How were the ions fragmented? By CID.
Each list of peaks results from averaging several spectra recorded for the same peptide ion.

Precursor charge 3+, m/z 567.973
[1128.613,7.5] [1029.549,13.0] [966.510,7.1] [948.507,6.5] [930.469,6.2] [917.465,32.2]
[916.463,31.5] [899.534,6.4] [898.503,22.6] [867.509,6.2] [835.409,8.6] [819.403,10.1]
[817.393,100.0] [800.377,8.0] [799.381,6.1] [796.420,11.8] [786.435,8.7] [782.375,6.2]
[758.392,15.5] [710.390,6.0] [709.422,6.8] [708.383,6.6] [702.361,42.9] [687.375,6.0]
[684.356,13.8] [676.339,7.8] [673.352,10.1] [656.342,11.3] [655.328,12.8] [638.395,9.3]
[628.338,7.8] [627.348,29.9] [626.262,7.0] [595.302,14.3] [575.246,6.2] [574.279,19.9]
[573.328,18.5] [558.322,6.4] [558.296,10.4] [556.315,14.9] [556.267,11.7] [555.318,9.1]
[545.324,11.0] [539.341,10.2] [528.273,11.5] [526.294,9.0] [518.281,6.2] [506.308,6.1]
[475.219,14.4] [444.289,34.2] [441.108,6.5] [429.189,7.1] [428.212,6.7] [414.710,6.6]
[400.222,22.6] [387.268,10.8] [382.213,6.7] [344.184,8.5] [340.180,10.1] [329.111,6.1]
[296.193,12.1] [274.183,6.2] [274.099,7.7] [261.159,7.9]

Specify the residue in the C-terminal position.
It is arginine (R).

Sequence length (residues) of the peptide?
It has 15 residues.

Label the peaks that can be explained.
mz,ion
274.183,y2+
296.193,internal-PVV
387.268,y3+
429.189,internal-EEGI
444.289,y4+
475.219,b4+
555.318,y5-H2O+
556.267,b5-H2O+
573.328,y5+
574.279,b5+
655.328,b6-H2O+
656.342,b6-H2O+ isotope
673.352,b6+
684.356,y6-H2O+
702.361,y6+
786.435,b7+
799.381,y7-H2O+
800.377,y7-NH3+
817.393,y7+
916.463,y8+
917.465,y8+ isotope
1029.549,y9+
1128.613,y10+

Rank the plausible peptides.
ETFPVVLVDEEGIVR (confident)

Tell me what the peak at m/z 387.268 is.
The peak at m/z 387.268 is y3+: the last 3 residues (IVR), charge 1+.

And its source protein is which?
Photosystem II CP47 reaction center protein (psbB, P05641), residues 364 to 378.